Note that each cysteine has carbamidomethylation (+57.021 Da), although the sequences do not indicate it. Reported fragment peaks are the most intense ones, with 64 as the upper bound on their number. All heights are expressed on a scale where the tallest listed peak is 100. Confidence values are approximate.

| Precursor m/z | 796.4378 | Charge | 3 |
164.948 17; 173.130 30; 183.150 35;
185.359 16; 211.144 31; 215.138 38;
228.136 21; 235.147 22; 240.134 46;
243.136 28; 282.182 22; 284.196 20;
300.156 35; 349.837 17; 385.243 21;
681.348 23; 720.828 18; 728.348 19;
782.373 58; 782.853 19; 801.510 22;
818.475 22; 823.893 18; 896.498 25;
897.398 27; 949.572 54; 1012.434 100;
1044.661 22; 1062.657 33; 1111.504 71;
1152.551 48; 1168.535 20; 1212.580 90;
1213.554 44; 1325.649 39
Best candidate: EKPLAPLSLIITVDDTCNFLK
Reliability: probable
Molecular formula: C108H179N25O33S | Calculated mass: 2386.2818 Da | Mass error: +4.1 ppm | Bonds covered: 8 of 20 | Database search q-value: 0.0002 | Observed mass: 2386.292 Da
Interpreted peaks: int PL-CO 183.150 | int PL 211.144 | int IT 215.138 | b2-H2O 240.134 | int PLA 282.182 | y5 681.348 | y6 782.373 | b8-H2O 818.475 | y7 897.398 | b9 949.572 | y8 1012.434 | b10-H2O 1044.661 | b10 1062.657 | y9 1111.504 | y10 1212.580 | y11 1325.649

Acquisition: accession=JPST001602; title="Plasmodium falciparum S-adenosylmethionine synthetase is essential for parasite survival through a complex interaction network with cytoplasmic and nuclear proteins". Conditions of this sample: organism: Plasmodium falciparum; strain: NF54; extract: streptavidin pull-down of biotinylated proteins; method: nanoLC-MS/MS Orbitrap Exploris 480 DDA positive mode. Proteins were proteolysed with trypsin. Peptide fragmentation: HCD.